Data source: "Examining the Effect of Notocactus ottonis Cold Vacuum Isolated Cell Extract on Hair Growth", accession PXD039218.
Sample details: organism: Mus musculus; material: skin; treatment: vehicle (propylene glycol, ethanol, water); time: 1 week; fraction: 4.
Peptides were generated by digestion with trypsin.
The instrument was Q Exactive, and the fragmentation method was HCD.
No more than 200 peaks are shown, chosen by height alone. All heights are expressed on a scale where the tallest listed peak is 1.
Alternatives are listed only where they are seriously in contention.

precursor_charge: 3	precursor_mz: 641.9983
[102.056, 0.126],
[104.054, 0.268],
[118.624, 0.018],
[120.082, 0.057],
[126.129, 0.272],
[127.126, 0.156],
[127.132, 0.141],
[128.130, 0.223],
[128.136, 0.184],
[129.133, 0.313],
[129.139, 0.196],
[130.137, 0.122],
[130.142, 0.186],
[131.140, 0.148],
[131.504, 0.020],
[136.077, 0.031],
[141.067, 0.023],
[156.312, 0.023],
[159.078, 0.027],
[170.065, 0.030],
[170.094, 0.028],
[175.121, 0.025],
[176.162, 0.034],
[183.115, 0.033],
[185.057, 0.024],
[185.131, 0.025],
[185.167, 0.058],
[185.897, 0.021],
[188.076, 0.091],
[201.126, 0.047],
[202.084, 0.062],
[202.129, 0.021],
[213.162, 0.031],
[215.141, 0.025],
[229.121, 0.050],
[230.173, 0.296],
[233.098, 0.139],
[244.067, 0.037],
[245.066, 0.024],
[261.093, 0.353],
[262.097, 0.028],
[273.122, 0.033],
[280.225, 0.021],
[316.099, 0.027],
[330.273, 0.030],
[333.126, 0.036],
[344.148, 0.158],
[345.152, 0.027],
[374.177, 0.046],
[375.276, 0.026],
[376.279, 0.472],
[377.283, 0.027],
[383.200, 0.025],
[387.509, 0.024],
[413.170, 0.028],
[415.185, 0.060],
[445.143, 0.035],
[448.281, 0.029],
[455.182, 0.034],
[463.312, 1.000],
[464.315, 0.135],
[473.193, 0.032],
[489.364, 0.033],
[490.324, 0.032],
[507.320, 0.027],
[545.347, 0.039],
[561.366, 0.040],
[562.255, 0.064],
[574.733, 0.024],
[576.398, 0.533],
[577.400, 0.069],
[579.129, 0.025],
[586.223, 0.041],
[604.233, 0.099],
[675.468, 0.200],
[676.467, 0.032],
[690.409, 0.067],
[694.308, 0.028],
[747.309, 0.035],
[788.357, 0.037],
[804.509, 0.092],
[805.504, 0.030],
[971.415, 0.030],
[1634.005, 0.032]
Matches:
1) MEIDDLASNMEVISK[+229.1629] - high
Modified residues: a TMT 6/10/11-plex tag on K15
Chemical formula: C78[13C]4H139N18[15N]O29S2
Calculated mass: 1922.9532 Da
Precursor error: +10.3 ppm
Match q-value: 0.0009
Neutral mass: 1922.973 Da
Peak identities: {"102.06": "imm. E", "104.05": "imm. M", "126.13": "reporter", "127.13": "reporter", "127.13": "reporter", "128.13": "reporter", "128.14": "reporter", "129.13": "reporter", "129.14": "reporter", "130.14": "reporter", "130.14": "reporter", "131.14": "reporter", "141.07": "AS-H2O internal", "159.08": "AS internal", "183.12": "IS-H2O internal", "185.13": "LA internal", "185.17": "VI-CO internal", "201.13": "IS internal", "202.08": "SN internal", "213.16": "VI internal", "229.12": "ID internal", "230.17": "tag ion", "233.10": "a2", "261.09": "b2", "262.10": "b2 13C", "273.12": "ASN internal", "333.13": "SNM internal", "344.15": "IDD internal", "345.15": "IDD internal 13C", "374.18": "b3", "376.28": "y1", "377.28": "y1 13C", "415.19": "DDLA internal", "463.31": "y2", "464.32": "y2 13C", "473.19": "EIDD internal", "576.40": "y3", "577.40": "y3 13C", "586.22": "b5-H2O", "604.23": "b5", "675.47": "y4", "676.47": "y4 13C", "788.36": "b7", "804.51": "y5", "971.42": "b9-H2O"}